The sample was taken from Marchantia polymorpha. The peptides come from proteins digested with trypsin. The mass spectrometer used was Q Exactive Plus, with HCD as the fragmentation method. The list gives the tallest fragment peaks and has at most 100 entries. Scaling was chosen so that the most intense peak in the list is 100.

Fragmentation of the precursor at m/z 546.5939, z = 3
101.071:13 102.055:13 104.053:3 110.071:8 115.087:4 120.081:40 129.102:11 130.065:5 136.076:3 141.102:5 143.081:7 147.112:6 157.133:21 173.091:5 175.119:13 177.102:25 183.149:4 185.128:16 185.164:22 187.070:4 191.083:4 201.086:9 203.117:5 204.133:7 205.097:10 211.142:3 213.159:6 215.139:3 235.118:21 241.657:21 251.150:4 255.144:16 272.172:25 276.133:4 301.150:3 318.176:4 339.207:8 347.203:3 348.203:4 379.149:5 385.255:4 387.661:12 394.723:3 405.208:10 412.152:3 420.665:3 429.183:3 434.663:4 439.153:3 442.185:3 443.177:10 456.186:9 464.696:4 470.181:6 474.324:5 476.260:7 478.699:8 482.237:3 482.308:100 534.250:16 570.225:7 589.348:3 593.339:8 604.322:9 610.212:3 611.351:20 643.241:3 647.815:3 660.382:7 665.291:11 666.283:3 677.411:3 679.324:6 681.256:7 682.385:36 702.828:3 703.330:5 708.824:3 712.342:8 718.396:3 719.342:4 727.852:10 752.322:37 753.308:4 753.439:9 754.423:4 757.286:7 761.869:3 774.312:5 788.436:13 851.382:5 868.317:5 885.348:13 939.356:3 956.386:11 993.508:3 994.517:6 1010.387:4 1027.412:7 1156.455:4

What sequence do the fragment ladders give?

The precursor at m/z 546.5939, charge 3+, has a neutral mass of 1636.760 Da.

y series from the C-terminal end, starting value H2O + H+ (19.018):
y1 175.119: +156.101 = R
y2 272.172: +97.053 = P
y3 385.255: +113.083 = L/I
y4 482.308: +97.053 = P
y5 611.351: +129.043 = E
y6 682.385: +71.034 = A
Last y ion to MH+: 955.38 = an unread stretch

We read the b series from the N-terminus, starting from a proton (1.007):
b2 205.097: +204.090 = perhaps F + G (order unknown)
b3 276.133: +71.036 = A
b? 643.241: +367.108 = an unread stretch
b? 757.286: +114.045 = N
b? 885.348: +128.062 = Q
b? 956.386: +71.038 = A
b? 1027.412: +71.026 = A
b? 1156.455: +129.043 = E

Sequence with mass gaps: <204.090>A<367.108>NQAAEPLPR. Each L may be isoleucine.

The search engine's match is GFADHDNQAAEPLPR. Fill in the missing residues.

Gap 204.090 -> GF (204.090)
Gap 367.108 -> DHD (367.113)
The peptide's calculated mass is 1636.759 Da.

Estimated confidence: 0.99
Annotated peaks: {"175.12": "y1", "272.17": "y2", "385.26": "y3", "482.31": "y4", "241.66": "y4++", "611.35": "y5", "682.39": "y6", "205.10": "b2", "276.13": "b3", "643.24": "b6", "757.29": "b7", "379.15": "b7++", "885.35": "b8", "443.18": "b8++", "956.39": "b9", "478.70": "b9++", "1027.41": "b10", "1156.46": "b11", "255.14": "y2-NH3", "593.34": "y5-H2O", "708.82": "y13-NH3++", "868.32": "b8-NH3", "434.66": "b8-NH3++", "939.36": "b9-NH3", "470.18": "b9-NH3++", "1010.39": "b10-NH3", "570.23": "b11-NH3++", "177.10": "a2", "115.09": "internal-AA-CO", "143.08": "internal-AA", "173.09": "internal-AE-CO", "183.15": "internal-PL-CO", "187.07": "internal-AD", "201.09": "internal-AE", "211.14": "internal-PL", "101.07": "imm Q", "102.06": "imm E", "110.07": "imm H", "120.08": "imm F"}